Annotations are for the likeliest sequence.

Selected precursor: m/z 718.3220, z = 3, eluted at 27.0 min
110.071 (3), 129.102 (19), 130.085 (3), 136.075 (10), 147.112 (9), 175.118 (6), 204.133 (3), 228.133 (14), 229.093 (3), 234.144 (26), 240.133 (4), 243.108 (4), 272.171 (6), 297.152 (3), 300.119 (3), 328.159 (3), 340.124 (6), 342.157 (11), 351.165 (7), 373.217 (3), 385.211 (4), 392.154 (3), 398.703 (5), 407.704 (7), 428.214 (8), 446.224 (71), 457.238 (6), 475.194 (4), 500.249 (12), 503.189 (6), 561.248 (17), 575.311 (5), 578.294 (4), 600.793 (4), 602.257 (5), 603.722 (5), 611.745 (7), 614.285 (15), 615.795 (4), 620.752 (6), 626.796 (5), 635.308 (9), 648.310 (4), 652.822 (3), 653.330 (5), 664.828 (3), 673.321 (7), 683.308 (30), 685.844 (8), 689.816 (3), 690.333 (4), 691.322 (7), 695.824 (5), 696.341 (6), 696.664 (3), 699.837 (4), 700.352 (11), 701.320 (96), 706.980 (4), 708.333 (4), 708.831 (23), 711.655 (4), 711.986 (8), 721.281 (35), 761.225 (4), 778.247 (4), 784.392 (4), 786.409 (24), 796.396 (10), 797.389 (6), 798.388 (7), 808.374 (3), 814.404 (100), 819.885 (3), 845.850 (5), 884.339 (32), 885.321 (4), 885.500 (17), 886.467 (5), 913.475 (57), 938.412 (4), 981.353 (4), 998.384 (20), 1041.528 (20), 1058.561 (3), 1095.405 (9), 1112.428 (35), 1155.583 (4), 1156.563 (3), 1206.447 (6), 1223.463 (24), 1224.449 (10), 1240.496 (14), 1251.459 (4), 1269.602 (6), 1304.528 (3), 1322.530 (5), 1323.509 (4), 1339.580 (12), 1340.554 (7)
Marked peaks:
y1 +K 147.112
y2 +S 234.144
y4 +PD 446.224
y5 +D 561.248
y6 +C(cam) 721.281
y7 +Y 884.339
y8 +N 998.384
y9 +N 1112.428
y10 +Q 1240.496
y10²⁺ 620.752
y11 +V 1339.580
b4 500.249
b5 +N 614.285
b6 +S 701.320
b6²⁺ 351.165
b7 +I 814.404
b7²⁺ 407.704
b8 +V 913.475
b8²⁺ 457.238
b9 +Q 1041.528
b10 +N 1155.583
b10²⁺ 578.294
b11 +N 1269.602
b11²⁺ 635.308
y1-H2O 129.102
y1-NH3 130.085
y4-H2O 428.214
y8-NH3 981.353
y9-NH3 1095.405
y10-NH3 1223.463
y10-H2O²⁺ 611.745
y11-NH3 1322.530
b6-H2O 683.308
b6-H2O²⁺ 342.157
b7-H2O 796.396
b7-NH3 797.389
b7-H2O²⁺ 398.703
b11-NH3²⁺ 626.796
b12-NH3²⁺ 708.333
b14-NH3²⁺ 845.850
a6 673.321
a7 786.409
int. VQ 228.133
int. NN 229.093
int. QN 243.108
int. PDS 300.119
int. NNY 392.154
Imm-Y 136.075
Likeliest peptide: RLDDNSIVQNNYC(cam)DPDSK
Probability correct: 99%
Modified residues: carbamidomethylation on C13
Elemental formula: C87H137N27O35S
Theoretical neutral mass: 2151.9491 Da
Mass error: -2.3 ppm
Intensity explained: 75%
Bond coverage: 13 of 17

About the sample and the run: Recorded for this sample: run type: standard. Fragmentation was done with HCD. Source: synthetic peptides.